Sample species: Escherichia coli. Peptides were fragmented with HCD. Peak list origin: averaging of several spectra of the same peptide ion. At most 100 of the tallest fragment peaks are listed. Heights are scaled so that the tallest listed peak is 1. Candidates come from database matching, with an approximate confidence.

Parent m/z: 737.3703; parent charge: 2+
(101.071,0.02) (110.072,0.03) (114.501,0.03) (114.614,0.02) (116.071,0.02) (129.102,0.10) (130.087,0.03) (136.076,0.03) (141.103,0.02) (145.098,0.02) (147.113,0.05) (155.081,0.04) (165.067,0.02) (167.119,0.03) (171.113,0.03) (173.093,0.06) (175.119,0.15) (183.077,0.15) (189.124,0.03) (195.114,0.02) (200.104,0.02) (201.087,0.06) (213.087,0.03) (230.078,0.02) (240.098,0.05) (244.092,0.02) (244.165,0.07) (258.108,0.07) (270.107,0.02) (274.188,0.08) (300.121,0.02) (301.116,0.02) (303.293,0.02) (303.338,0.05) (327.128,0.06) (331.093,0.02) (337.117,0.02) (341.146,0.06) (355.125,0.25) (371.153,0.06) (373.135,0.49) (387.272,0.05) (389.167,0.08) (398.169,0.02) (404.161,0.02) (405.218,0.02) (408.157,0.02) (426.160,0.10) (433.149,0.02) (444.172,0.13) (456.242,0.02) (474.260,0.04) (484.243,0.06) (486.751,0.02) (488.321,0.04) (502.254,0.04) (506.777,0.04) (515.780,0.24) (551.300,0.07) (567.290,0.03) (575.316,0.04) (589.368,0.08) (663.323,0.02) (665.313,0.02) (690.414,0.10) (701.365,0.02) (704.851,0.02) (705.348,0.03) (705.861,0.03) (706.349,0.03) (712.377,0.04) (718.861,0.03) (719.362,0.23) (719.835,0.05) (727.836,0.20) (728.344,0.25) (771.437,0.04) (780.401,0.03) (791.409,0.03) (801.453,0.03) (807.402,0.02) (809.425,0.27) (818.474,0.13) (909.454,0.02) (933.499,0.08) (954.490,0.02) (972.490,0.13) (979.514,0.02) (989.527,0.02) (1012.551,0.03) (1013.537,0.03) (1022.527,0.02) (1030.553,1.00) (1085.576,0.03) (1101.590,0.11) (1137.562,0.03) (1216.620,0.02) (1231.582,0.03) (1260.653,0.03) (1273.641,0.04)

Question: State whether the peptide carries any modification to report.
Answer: No reportable modification.

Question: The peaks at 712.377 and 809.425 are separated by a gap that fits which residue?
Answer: Subtraction gives 97.048, which matches the residue mass of proline (P) (97.053).

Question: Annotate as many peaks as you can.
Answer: y1 +K at 147.113; y5 at 474.260; y6 +T at 575.316; y7 +H at 712.377; y8 +P at 809.425; y8++ at 405.218; y9 +Y at 972.490; y9++ at 486.751; y10 +I at 1085.576; b2 +AT at 173.093; b4 +DT at 389.167; b5 +I at 502.254; b6 +Y at 665.313; y1-H2O at 129.102; y1-NH3 at 130.087; y8-H2O at 791.409; y9-H2O at 954.490; b2-H2O at 155.081; b3-H2O at 270.107; b4-H2O at 371.153; b5-H2O at 484.243; a2 at 145.098; immonium Q at 101.071; immonium H at 110.072; immonium Y at 136.076

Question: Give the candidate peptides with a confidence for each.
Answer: ATDTIYPHTGQAAK
Match confidence: high

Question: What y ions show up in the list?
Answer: y1, y5, y6, y7, y8, y9 and y10.